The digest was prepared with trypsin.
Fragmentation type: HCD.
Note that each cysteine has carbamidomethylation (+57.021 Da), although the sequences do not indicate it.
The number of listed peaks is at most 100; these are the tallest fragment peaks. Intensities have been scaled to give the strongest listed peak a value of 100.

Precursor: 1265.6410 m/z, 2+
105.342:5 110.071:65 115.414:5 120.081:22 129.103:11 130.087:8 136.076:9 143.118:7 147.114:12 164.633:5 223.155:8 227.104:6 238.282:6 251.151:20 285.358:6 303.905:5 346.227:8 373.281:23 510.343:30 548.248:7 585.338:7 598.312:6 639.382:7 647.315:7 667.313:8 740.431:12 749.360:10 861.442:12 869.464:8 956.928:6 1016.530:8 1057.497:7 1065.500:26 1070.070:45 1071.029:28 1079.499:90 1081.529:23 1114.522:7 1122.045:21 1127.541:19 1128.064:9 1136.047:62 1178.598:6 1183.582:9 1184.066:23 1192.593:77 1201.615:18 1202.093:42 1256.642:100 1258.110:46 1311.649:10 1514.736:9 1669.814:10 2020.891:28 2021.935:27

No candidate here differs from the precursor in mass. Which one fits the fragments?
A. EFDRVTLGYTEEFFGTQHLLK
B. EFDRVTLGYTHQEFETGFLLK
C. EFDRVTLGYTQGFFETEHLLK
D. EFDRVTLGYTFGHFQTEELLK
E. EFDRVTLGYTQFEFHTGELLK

C, i.e. EFDRVTLGYTQGFFETEHLLK. b and y ions matched: 13 for A, 11 for B, 18 for C, 12 for D and 11 for E.

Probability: 0.99
Ions assigned: immonium H (110.071), immonium F (120.081), y1-H2O (129.103), y1-NH3 (130.087), immonium Y (136.076), y1 (147.114), internal HL-CO (223.155), internal HL (251.151), y3 (373.281), y4 (510.343), b4 (548.248), y5 (639.382), b5 (647.315), y6 (740.431), b13-NH3 2+ (749.360), b7 (861.442), y7 (869.464), y8 (1016.530), y18 2+ (1070.070), b18 2+ (1079.499), b9 (1081.529), b19-NH3 2+ (1127.541), b19 2+ (1136.047), b20-H2O 2+ (1183.582), b20-NH3 2+ (1184.066), b20 2+ (1192.593), precursor-H2O 2+ (1256.642), b13 (1514.736), y14 (1669.814), b17 (2020.891)